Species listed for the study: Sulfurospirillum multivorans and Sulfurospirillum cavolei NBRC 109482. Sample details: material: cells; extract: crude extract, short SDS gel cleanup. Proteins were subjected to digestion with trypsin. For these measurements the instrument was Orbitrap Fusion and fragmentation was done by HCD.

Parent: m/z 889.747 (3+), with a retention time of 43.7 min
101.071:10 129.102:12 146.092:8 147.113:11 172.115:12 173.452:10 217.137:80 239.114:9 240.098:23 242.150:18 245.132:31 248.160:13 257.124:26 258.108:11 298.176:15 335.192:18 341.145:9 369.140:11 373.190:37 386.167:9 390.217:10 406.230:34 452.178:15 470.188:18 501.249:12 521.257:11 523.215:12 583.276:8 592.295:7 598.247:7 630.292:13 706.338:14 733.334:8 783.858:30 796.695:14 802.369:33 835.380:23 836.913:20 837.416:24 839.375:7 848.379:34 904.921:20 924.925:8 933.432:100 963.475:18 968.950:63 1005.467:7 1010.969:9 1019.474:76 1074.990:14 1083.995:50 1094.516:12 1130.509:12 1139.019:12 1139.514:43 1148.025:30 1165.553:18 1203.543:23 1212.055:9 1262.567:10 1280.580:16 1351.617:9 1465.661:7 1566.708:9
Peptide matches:
1) MLQQETAGLETNADAMKENADASTK (0.99)
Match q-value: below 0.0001
Protein: Methyl-accepting chemotaxis protein (SMUL_0505, A0AA86AJB3)
Protein's organism: Sulfurospirillum multivorans
Precursor neutral mass: 2666.219 Da
Peak identities:
147.113,y1+
248.160,y2+
335.192,y3+
406.230,y4+
521.257,y5+
592.295,y6+
706.338,y7+
835.380,y8+
963.475,y9+
1094.516,y10+
1165.553,y11+
583.276,y11++
1280.580,y12+
1351.617,y13+
1465.661,y14+
733.334,y14++
1566.708,y15+
783.858,y15++
848.379,y16++
904.921,y17++
933.432,y18++
968.950,y19++
1019.474,y20++
1083.995,y21++
1148.025,y22++
1212.055,y23++
245.132,b2+
373.190,b3+
501.249,b4+
630.292,b5+
129.102,y1-H2O+
1262.567,y12-H2O+
839.375,y16-H2O++
924.925,y18-NH3++
1010.969,y20-NH3++
1074.990,y21-H2O++
1139.019,y22-H2O++
1139.514,y22-NH3++
1203.543,y23-NH3++
217.137,a2+
240.098,QE-H2O internal
242.150,LQ internal
257.124,QQ internal
258.108,QE internal
386.167,QQE internal
101.071,immonium Q